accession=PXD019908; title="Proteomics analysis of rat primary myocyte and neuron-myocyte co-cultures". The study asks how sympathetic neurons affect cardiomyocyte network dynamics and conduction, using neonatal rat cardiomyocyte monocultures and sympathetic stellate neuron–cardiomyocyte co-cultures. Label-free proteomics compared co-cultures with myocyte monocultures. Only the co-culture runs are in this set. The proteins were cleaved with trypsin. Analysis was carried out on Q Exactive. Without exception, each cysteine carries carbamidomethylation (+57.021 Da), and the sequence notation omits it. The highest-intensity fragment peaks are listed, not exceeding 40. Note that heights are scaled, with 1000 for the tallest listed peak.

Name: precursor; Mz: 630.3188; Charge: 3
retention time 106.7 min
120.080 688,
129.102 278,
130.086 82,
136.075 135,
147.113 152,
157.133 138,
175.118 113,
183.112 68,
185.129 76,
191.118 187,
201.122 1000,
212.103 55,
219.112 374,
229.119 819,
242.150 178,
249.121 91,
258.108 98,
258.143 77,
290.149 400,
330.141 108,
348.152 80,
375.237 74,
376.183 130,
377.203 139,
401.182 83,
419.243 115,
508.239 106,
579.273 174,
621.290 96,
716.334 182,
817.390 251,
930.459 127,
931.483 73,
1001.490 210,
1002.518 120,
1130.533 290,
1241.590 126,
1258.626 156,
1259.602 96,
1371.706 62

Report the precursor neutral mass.
Multiplying (m/z − 1.00728) by 3 gives a neutral mass of 1887.935 Da.

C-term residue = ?
Lysine, written K.

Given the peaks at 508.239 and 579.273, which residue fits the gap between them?
The step is 71.034; alanine (A) has residue mass 71.037 and matches it.

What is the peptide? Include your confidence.
VEFAALQEALTHAMTEK (confidence 99%)

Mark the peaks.
m/z 120.080: immonium F
m/z 129.102: y1-H2O
m/z 130.086: y1-NH3
m/z 147.113: y1
m/z 157.133: internal AL-CO
m/z 185.129: internal AL
m/z 191.118: internal FA-CO
m/z 201.122: a2
m/z 219.112: internal FA
m/z 229.119: b2
m/z 242.150: internal LQ
m/z 258.108: internal QE
m/z 258.143: y2-H2O
m/z 290.149: y5 2+
m/z 330.141: internal EFA-H2O
m/z 348.152: internal EFA
m/z 376.183: b3
m/z 377.203: y3
m/z 508.239: y4
m/z 579.273: y5
m/z 621.290: y11-NH3 2+
m/z 716.334: y6
m/z 817.390: y7
m/z 930.459: y8
m/z 1001.490: y9
m/z 1130.533: y10
m/z 1241.590: y11-NH3
m/z 1258.626: y11
m/z 1371.706: y12

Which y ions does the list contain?
y1, y3, y4, y5, y6, y7, y8, y9, y10, y11 and y12.

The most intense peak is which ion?
At m/z 201.122 the ion is a2, which denotes the first 2 residues (VE), charge 1+, minus CO.